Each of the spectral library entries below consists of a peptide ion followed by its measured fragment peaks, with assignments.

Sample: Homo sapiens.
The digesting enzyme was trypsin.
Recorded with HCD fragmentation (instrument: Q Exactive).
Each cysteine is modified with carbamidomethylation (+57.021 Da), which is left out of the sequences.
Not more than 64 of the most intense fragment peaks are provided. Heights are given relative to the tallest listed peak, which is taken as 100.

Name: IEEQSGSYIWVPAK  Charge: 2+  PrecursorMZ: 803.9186
120.0823:5;129.0673:6;129.1032:14 "y1-H2O";136.0771:13 "Y immonium";147.0785:16
147.1148:9 "y1";175.1206:11;181.0646:9;197.1317:8;199.0736:9
215.1423:20 "a2";216.1008:53;218.1534:5 "y2";235.1213:5;240.0983:7
241.0854:7;243.1375:21 "b2";258.1077:7;267.1119:9;290.0848:5
310.2176:5;315.2072:62 "y3";328.1203:6;338.1906:7;345.1442:18
356.1522:8;372.1804:6 "b3";414.2783:10 "y4";424.1451:8;448.2774:6
451.2690:8;465.2170:12;466.2172:16;493.2107:31;494.2129:41
495.2075:6;562.2862:5;591.2695:10;600.3634:7 "y5";607.3015:7
660.3371:5;660.8170:5;661.3377:9;662.3452:16;665.3470:5
666.3613:10;677.3698:100;689.3350:12;690.3374:50;757.4068:5
775.4264:65;785.4156:15;792.4005:23;939.4694:30;1020.5727:8 "y9"
1102.5375:25;1103.5154:12;1107.5920:12 "y10";1220.6033:5;1262.5836:21
1263.5691:12;1364.6957:5 "y12";1391.6240:20;1392.5437:12
Chance of being right: 99%